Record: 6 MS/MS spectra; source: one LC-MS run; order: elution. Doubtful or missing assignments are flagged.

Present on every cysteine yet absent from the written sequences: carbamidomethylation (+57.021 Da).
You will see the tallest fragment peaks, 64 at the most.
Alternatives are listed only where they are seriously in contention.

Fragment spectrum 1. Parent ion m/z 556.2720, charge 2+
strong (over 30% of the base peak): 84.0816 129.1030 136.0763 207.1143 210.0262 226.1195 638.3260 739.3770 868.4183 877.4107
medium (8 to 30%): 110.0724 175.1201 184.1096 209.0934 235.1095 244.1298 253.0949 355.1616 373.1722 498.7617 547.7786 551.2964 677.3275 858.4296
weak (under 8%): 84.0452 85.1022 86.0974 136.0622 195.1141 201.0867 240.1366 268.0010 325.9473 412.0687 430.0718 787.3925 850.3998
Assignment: DKETSTAGFR
Confidence: 98%
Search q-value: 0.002
Peaks accounted for: y8 (868.4183), y7 (739.3770), b2-H2O (226.1195), y6 (638.3260), Imm-K-NH3 (84.0816), b2 (244.1298), y9^2 (498.7617), y1 (175.1201), y5 (551.2964), b3 (373.1722), b3-H2O (355.1616), y8-H2O (850.3998), Imm-E-H2O (84.0452)

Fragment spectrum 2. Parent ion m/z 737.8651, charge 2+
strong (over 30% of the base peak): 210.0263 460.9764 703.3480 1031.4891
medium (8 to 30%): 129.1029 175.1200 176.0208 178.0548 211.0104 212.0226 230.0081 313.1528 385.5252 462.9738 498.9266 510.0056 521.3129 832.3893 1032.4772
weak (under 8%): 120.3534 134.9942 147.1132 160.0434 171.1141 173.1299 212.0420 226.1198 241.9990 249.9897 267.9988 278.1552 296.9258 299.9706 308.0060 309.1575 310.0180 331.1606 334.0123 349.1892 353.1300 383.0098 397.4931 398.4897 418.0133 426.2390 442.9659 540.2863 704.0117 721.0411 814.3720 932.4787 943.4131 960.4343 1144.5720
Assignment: GSVSIAQEPEQAMK
Confidence: 99%
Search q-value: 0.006
Peaks accounted for: y9 (1031.4891), y6 (703.3480), b4-H2O (313.1528), y1-H2O (129.1029), y7 (832.3893), y8-NH3 (943.4131), b3-H2O (226.1198), y7-H2O (814.3720), y8 (960.4343), y2 (278.1552), y1 (147.1132), b5-H2O (426.2390), y10 (1144.5720), b4 (331.1606), y3 (349.1892)

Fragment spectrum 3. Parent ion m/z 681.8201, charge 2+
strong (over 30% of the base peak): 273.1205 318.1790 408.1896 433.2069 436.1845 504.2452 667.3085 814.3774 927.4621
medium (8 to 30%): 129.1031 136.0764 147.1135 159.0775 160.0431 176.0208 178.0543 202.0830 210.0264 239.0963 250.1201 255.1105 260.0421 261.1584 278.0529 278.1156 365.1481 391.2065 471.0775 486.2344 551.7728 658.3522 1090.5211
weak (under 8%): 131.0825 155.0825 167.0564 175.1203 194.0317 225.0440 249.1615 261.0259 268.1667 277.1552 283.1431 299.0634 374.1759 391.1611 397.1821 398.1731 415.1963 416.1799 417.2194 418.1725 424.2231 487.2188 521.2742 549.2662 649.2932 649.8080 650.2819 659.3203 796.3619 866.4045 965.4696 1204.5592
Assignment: none found

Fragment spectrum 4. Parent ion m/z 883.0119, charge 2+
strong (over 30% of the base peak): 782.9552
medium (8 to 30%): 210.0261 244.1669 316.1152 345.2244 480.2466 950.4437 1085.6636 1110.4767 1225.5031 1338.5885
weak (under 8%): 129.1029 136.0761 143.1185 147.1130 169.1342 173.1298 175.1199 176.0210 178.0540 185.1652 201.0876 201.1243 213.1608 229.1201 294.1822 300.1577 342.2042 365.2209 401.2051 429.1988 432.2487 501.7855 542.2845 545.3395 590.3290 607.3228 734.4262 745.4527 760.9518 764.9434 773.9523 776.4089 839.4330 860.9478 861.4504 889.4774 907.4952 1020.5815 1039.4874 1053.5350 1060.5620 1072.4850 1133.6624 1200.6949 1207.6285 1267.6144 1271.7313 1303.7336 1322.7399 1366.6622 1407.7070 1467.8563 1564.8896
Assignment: unassigned
A peptide near this m/z would explain some peaks: AEDIIDCPMDFDGLR [z=2] - y1 (175.1199), b2 (201.0876), b3 (316.1152), y3 (345.2244), b4 (429.1988), b5 (542.2845), y5 (607.3228), y8 (950.4437), y9 (1110.4767), y10 (1225.5031), y11 (1338.5885)

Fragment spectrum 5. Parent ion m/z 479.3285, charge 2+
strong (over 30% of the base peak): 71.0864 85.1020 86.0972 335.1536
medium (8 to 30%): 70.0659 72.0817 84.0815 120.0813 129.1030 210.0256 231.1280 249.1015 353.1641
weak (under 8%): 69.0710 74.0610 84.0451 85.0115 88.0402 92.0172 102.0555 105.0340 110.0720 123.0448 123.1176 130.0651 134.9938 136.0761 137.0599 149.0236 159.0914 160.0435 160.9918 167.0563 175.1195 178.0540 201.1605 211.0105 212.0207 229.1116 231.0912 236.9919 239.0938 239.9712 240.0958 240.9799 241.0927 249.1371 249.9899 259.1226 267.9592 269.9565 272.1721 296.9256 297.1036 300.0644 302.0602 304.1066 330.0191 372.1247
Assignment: no reliable match

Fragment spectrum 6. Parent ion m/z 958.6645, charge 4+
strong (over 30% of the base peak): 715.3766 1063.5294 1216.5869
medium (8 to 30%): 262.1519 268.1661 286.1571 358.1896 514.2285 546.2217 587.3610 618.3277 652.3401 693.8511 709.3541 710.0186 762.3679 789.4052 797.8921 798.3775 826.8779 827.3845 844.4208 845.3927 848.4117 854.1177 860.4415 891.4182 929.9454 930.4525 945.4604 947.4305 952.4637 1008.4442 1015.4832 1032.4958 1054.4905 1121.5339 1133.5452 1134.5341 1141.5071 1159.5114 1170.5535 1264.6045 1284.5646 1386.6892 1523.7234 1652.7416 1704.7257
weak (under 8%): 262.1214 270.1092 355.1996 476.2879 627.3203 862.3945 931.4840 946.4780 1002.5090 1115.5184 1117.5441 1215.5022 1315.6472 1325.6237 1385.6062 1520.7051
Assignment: unknown

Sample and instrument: Protease used: trypsin. Mass spectrometer used: Q Exactive.